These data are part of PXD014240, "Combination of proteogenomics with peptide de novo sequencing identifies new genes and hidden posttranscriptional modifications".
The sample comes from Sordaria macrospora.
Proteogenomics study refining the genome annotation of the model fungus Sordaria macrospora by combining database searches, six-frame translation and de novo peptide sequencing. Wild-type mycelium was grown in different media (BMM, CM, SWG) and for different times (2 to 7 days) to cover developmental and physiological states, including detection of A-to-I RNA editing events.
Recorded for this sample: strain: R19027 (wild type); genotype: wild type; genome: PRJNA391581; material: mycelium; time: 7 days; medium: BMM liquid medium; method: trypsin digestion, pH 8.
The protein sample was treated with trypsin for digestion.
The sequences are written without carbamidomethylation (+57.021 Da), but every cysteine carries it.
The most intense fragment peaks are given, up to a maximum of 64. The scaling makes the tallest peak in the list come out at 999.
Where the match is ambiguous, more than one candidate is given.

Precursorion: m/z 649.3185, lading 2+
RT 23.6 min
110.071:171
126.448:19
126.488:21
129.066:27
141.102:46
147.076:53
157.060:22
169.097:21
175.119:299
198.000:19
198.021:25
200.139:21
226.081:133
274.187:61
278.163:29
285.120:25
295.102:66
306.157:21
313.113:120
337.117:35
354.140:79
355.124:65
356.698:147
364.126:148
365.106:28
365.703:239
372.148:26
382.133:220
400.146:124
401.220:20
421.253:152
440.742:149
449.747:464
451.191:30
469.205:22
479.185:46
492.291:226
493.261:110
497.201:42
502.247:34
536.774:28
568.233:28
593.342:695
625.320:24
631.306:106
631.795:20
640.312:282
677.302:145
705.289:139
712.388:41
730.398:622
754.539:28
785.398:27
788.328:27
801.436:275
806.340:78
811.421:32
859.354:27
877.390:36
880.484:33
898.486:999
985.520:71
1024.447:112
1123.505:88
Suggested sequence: (-17.03)-QNSSPAHTAFVR
Conf.: 99%
Chemical formula: C56H84N18O18; Error: +1.0 ppm; Cleavages seen: 10 of 11; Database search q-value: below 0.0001; From protein: RRM domain-containing protein (SMACR_00491, A0A8S9A428); Taxon: Sordaria macrospora; Measured neutral mass: 1296.622 Da
Assigned peaks:
  110.07 imm H
  141.10 internal PA-CO
  169.10 internal PA
  175.12 y1+
  226.08 b2+
  274.19 y2+
  285.12 a3+
  295.10 b3-H2O+
  306.16 internal PAH
  313.11 b3+
  356.70 y6-H2O++
  365.70 y6++
  372.15 a4+
  382.13 b4-H2O+
  400.15 b4+
  401.22 y7++
  421.25 y3+
  440.74 y8-H2O++
  449.75 y8++
  469.21 a5+
  479.19 b5-H2O+
  492.29 y4+
  493.26 y9++
  497.20 b5+
  536.77 y10++
  568.23 b6+
  593.34 y5+
  640.31 precursor-H2O++
  677.30 a7+
  705.29 b7+
  712.39 y6-H2O+
  730.40 y6+
  788.33 b8-H2O+
  801.44 y7+
  806.34 b8+
  880.48 y8-H2O+
  898.49 y8+
  985.52 y9+
  1024.45 b10+
  1123.51 b11+